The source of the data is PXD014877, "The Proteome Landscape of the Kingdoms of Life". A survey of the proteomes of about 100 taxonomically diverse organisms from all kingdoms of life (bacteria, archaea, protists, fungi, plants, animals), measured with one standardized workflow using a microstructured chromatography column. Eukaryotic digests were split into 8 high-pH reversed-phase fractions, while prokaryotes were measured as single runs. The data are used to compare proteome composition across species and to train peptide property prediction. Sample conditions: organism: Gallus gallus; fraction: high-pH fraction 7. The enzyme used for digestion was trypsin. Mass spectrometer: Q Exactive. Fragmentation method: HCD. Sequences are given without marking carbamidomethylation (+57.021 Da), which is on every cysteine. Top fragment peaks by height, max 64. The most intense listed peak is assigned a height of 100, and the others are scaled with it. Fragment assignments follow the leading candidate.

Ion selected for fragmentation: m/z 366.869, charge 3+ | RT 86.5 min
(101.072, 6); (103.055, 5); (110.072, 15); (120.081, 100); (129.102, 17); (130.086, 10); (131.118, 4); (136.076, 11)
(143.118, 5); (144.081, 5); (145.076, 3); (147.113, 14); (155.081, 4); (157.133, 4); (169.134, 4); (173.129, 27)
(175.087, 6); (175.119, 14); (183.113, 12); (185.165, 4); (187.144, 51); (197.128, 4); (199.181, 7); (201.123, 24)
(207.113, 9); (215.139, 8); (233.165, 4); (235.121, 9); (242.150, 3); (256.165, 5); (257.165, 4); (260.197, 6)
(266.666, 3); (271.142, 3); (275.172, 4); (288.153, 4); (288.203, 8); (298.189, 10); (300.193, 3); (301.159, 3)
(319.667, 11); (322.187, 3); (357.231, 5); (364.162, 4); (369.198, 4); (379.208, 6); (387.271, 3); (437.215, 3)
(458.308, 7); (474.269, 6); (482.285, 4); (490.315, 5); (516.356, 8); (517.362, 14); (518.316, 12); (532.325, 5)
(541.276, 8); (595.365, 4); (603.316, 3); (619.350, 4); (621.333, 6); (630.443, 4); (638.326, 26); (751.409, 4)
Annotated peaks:
mz,ion
101.072,immonium Q
110.072,immonium H
120.081,immonium F
129.102,y1-H2O
130.086,y1-NH3
147.113,y1
207.113,a2
271.142,y4²⁺
275.172,y2
319.667,y5²⁺
364.162,internal PHE
541.276,y4
638.326,y5
751.409,y6
Plausible peptides:
  FSLLPHEQK [98%]
Modifications: none; Elemental formula: C51H79N13O14; Calculated monoisotopic mass: 1097.5869 Da; Backbone bonds with an ion: 5 of 8; Measured neutral mass: 1097.585 Da; Peptide ends: one end was not made by the enzyme; Order taken from the database: F1-L3, H6-E7